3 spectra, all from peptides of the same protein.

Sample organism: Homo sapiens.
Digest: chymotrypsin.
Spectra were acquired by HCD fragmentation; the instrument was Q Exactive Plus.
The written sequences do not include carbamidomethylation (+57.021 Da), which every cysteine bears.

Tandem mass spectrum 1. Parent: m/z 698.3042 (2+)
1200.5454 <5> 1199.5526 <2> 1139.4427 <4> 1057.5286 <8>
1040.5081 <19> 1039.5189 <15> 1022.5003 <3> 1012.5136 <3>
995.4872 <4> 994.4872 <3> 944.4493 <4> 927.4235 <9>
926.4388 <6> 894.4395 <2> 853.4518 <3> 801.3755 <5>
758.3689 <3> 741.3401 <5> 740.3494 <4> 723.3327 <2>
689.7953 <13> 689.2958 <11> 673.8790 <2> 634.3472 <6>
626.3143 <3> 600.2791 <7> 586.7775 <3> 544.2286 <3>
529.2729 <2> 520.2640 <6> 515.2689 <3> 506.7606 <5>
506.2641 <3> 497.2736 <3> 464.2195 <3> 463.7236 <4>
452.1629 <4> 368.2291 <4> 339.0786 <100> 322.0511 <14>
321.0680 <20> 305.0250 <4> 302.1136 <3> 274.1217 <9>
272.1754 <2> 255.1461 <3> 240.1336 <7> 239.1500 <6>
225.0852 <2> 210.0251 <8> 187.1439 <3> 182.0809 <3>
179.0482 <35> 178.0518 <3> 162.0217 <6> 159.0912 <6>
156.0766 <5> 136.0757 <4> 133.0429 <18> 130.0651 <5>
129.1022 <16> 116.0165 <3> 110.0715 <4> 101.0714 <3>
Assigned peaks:
ion	m/z
y1	179.0482
y2	339.0786
y3	452.1629
y8	1139.4427
b6	758.3689
b7	944.4493
b8	1057.5286
b8^2+	529.2729
y2-H2O	321.0680
b2-H2O	239.1500
b2-NH3	240.1336
b3-NH3	368.2291
b4-NH3	497.2736
b5-NH3	626.3143
b6-H2O	740.3494
b6-NH3	741.3401
b7-H2O	926.4388
b7-NH3	927.4235
b7-H2O^2+	463.7236
b7-NH3^2+	464.2195
b8-H2O	1039.5189
b8-NH3	1040.5081
b8-H2O^2+	520.2640
b9-H2O	1199.5526
b9-NH3	1200.5454
b9-H2O^2+	600.2791
a1	101.0714
parent-H2O^2+	689.2958
parent-NH3^2+	689.7953
int. IC	274.1217
int. DW	302.1136
imm C(cam)	133.0429
imm W	159.0912
Possible peptides: {"QKKEEDWICC": 0.99}

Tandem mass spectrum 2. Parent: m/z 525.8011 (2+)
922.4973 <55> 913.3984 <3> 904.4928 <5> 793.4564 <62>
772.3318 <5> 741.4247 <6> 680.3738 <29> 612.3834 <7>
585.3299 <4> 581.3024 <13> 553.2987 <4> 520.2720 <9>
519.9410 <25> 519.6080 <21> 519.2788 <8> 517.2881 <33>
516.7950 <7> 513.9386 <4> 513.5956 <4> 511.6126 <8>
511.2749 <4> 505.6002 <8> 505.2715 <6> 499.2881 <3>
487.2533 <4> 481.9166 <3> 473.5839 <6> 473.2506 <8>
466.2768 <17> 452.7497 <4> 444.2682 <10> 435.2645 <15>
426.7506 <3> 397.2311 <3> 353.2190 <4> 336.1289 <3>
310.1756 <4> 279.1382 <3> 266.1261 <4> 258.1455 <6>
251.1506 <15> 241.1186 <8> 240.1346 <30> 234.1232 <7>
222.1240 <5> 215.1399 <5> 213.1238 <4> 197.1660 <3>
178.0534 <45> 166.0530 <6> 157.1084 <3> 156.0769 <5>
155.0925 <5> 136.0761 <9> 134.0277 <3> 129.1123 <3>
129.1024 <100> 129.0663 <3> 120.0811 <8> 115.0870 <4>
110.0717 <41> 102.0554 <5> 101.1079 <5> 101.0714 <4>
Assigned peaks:
ion	m/z
y2	310.1756
y3	466.2768
y4	581.3024
y5	680.3738
y6	793.4564
y6^2+	397.2311
y7	922.4973
b2	258.1455
b5	585.3299
b6	741.4247
b7^2+	435.2645
y7-H2O	904.4928
y7-H2O^2+	452.7497
b2-H2O	240.1346
b2-NH3	241.1186
b3-H2O	353.2190
b7-NH3^2+	426.7506
a1	101.1079
parent-H2O^2+	516.7950
parent-NH3^2+	517.2881
imm E	102.0554
imm R	129.1123
imm Y	136.0761
Possible peptides: {"KEIVDRKY": 0.99}

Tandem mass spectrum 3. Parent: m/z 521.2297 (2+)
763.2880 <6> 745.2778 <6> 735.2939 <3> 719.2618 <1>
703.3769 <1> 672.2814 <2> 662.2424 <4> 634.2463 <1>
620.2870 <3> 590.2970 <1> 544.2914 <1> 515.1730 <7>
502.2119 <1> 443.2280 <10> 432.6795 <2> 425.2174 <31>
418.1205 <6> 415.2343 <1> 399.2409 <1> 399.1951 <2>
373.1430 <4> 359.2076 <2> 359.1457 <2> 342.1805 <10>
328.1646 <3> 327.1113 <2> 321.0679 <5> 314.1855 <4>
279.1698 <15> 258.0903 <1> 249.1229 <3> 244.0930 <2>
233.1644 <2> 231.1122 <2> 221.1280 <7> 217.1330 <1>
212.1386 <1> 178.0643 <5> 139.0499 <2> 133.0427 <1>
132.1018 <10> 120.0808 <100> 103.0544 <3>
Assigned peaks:
ion	m/z
y1	132.1018
y2	279.1698
b2	321.0679
b3	418.1205
b4	515.1730
b5	662.2424
b6	763.2880
y6-H2O	703.3769
b6-H2O	745.2778
a1	133.0427
a5	634.2463
a6	735.2939
int. FT-CO	221.1280
int. FT-H2O	231.1122
int. FT	249.1229
int. CP	258.0903
int. PPF	342.1805
int. PPFT	443.2280
int. CPPF	502.2119
int. PPFTF	590.2970
imm F	120.0808
Possible peptides: {"CCPPFTFL": 0.99}

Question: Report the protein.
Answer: Myelin-associated oligodendrocyte basic protein (MOBP, Q13875).

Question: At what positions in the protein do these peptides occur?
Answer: CCPPFTFL (26-33), KEIVDRKY (37-44), QKKEEDWICC (54-63).

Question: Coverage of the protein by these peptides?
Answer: Together they cover 26 out of 183 residues (14%).